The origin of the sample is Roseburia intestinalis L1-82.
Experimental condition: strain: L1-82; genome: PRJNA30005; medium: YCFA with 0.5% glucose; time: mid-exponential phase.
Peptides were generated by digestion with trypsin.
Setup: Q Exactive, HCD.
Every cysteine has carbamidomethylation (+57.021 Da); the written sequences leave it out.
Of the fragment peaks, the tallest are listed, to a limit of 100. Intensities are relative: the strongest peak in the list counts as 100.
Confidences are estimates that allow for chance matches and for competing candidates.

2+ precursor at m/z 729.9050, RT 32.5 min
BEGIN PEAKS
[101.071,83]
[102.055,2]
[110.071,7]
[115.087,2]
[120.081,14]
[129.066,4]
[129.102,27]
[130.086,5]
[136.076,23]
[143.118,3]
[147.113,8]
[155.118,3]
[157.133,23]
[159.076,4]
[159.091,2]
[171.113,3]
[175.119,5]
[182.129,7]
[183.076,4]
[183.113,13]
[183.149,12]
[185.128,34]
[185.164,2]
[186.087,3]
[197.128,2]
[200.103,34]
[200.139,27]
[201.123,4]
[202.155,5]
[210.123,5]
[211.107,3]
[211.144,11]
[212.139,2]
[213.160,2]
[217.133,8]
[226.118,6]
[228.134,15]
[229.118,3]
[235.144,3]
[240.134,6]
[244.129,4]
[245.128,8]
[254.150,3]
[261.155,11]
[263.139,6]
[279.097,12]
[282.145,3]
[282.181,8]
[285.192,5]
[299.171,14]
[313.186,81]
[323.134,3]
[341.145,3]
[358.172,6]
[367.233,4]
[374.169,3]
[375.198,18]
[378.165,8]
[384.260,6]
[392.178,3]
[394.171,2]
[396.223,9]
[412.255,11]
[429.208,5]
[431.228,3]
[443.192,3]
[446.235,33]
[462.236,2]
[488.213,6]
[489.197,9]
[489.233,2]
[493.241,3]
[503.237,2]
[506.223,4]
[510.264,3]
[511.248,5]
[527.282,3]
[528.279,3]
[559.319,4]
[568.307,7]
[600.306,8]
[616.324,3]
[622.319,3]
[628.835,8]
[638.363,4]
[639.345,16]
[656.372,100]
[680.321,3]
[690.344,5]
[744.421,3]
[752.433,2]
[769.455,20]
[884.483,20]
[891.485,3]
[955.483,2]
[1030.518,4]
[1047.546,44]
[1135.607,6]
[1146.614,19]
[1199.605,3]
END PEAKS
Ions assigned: 147.11: y1; 261.16: y2; 375.20: y3; 446.24: y4; 559.32: y5; 656.37: y6; 769.46: y7; 884.48: y8; 1047.55: y9; 1146.61: y10; 185.13: b2; 313.19: b3; 412.26: b4; 690.34: b6; 129.10: y1-H2O; 130.09: y1-NH3; 244.13: y2-NH3; 358.17: y3-NH3; 429.21: y4-NH3; 639.35: y6-NH3; 752.43: y7-NH3; 1030.52: y9-NH3; 628.84: y11-H2O++; 157.13: a2; 285.19: a3; 384.26: a4; 183.15: internal IP-CO; 186.09: internal AN; 200.10: internal AQ; 200.14: internal QV-CO; 201.12: internal DI-CO; 211.14: internal IP; 228.13: internal QV; 229.12: internal DI; 235.14: internal VY-CO; 263.14: internal VY; 279.10: internal YD; 282.18: internal PIA; 299.17: internal AQV; 378.17: internal VYD; 392.18: internal YDI; 396.22: internal PIAN; 462.24: internal AQVY; 489.23: internal YDIP; 506.22: internal QVYD; 510.26: internal PIANN; 101.07: immonium Q; 136.08: immonium Y
Possible identities:
1. IAQVYDIPIANNK (prob. 99%)
Monoisotopic mass: 1457.7878 Da | Mass error: +5.2 ppm | Bond coverage: 11 of 12 | Measured neutral mass: 1457.795 Da